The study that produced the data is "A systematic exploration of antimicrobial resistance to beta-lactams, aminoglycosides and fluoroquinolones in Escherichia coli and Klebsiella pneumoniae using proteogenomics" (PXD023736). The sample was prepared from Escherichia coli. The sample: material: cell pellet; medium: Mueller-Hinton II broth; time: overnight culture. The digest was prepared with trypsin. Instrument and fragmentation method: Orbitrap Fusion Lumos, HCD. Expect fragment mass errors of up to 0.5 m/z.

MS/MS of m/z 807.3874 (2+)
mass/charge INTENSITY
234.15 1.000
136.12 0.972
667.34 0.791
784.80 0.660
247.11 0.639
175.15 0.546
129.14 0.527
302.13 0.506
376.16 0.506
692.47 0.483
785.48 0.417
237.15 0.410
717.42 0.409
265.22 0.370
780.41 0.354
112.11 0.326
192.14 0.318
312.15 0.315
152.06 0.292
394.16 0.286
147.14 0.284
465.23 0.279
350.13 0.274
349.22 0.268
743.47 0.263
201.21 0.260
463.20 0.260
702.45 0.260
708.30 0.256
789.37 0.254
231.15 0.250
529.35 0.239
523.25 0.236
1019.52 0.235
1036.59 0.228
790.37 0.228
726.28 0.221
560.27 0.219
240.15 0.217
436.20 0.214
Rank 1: YTEALQQIGSSSN(deam)SK - almost certain
Modified residues: deamidation on N13 | Error: +1.4 ppm | Matched intensity: 45% | Protein match: Protein QmcA (qmcA, P0AA55) | Location: 259-273 | Precursor neutral mass: 1612.760 Da | Residues the ladder does not order: Y1-T2, G9-S10
Labelled peaks: 129.14: y1-H2O, 147.14: y1, 234.15: y2, 237.15: a2, 247.11: b2-H2O, 265.22: b2, 349.22: y3, 376.16: b3-H2O, 394.16: b3, 436.20: y4, 465.23: b4, 523.25: y5, 560.27: b5-H2O, 667.34: y7, 780.41: y8, 1019.52: y10-NH3, 1036.59: y10